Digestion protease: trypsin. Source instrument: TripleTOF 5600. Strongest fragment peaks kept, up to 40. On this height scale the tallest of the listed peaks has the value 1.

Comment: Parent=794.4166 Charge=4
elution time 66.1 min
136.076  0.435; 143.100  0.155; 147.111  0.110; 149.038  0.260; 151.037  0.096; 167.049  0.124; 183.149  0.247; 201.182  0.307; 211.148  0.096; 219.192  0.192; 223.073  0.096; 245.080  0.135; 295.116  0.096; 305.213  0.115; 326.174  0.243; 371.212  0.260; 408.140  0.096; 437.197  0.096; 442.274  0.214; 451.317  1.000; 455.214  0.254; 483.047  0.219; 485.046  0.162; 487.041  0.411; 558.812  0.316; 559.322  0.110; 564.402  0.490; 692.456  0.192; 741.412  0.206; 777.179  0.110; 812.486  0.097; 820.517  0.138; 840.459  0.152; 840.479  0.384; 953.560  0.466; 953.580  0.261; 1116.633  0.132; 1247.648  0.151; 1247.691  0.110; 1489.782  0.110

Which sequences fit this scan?
[iTRAQ8plex]-HGLEVIYMIEPIDEYC[Methylthio]VQQLK[iTRAQ8plex] (prob. 99%)

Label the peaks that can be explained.
y1 at 451.317, y2 at 564.402, y3 at 692.456, y4 at 820.517, b1 at 442.274, b4 at 741.412, b4^2 at 371.212, b5 at 840.479, b6 at 953.580, b7 at 1116.633, b7^2 at 558.812, b8 at 1247.691, b10 at 1489.782, a5 at 812.486, int. DEY at 408.140, int. EPID at 455.214, immonium Y at 136.076, whole tag at 305.213